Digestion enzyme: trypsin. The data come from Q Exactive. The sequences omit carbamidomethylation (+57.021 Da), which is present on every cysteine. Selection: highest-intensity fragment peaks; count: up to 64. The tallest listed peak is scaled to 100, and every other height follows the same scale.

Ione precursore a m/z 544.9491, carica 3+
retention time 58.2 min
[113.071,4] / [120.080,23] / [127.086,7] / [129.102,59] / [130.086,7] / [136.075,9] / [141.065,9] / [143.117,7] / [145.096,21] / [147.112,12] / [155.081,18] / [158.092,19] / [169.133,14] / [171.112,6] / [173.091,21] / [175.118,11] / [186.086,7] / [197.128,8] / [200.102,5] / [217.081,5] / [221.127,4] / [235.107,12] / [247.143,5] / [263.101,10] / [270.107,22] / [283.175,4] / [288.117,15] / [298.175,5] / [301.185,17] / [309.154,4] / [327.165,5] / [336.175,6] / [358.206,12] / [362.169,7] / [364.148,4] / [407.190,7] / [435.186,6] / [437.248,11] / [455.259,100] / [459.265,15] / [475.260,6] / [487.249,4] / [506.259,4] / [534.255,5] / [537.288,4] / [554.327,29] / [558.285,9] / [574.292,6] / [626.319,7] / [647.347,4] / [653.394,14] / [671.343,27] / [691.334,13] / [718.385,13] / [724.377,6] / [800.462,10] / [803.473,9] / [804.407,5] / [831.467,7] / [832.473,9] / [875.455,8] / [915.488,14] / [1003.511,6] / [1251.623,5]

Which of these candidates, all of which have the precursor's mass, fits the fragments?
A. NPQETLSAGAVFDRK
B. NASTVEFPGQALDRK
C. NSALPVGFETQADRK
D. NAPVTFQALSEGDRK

Choice D, NAPVTFQALSEGDRK. Count the b and y ions that match: 2 for A, 3 for B, 2 for C and 9 for D.

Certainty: 99%
Explained peaks:
- Imm-F, 120.080
- y1-H2O, 129.102
- y1-NH3, 130.086
- y1, 147.112
- a2, 158.092
- b2, 186.086
- y4, 475.260
- y11(2+), 626.319
- y6, 691.334
- y13(2+), 724.377
- y8, 875.455
- y9, 1003.511
- y11, 1251.623